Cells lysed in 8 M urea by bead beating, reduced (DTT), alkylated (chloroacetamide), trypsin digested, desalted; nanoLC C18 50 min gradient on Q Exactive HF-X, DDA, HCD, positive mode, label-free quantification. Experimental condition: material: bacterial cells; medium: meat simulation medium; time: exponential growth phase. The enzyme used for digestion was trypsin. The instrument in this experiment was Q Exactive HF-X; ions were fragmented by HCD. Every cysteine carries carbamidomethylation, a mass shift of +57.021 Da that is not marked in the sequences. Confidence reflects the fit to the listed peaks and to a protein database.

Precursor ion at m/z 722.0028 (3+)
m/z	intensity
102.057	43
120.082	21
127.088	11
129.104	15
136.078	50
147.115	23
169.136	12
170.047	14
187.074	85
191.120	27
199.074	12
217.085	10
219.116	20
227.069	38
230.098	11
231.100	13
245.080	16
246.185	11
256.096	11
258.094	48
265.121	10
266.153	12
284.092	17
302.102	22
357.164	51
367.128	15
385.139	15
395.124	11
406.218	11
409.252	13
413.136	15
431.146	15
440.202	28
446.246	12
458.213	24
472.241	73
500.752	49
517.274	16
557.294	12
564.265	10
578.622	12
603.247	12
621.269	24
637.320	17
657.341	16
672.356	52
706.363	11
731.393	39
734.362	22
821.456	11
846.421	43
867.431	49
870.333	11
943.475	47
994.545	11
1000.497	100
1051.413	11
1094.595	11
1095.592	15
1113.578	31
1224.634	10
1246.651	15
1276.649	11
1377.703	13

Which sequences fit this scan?
EDGEPCVTYIGPN(+0.98)GAGHYVK
Estimated confidence: secure

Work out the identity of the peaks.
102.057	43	a1
120.082	21	?
127.088	11	?
129.104	15	y1-H2O
136.078	50	immonium Y
147.115	23	y1
169.136	12	?
170.047	14	?
187.074	85	internal GE
191.120	27	?
199.074	12	?
217.085	10	a2
219.116	20	?
227.069	38	b2-H2O
230.098	11	internal PC-CO
231.100	13	?
245.080	16	b2
246.185	11	y2
256.096	11	?
258.094	48	internal PC
265.121	10	internal TY
266.153	12	?
284.092	17	b3-H2O
302.102	22	b3
357.164	51	internal PCV
367.128	15	?
385.139	15	?
395.124	11	?
406.218	11	?
409.252	13	y3
413.136	15	b4-H2O
431.146	15	b4
440.202	28	?
446.246	12	?
458.213	24	internal PCVT
472.241	73	y9++
500.752	49	y10++
517.274	16	?
557.294	12	y11++
564.265	10	?
578.622	12	?
603.247	12	?
621.269	24	?
637.320	17	?
657.341	16	y6-NH3
672.356	52	?
706.363	11	?
731.393	39	y7
734.362	22	internal PCVTYI
821.456	11	?
846.421	43	y8
867.431	49	y16++
870.333	11	b8-H2O
943.475	47	y9
994.545	11	?
1000.497	100	y10
1051.413	11	b9
1094.595	11	?
1095.592	15	?
1113.578	31	y11
1224.634	10	?
1246.651	15	?
1276.649	11	y12
1377.703	13	y13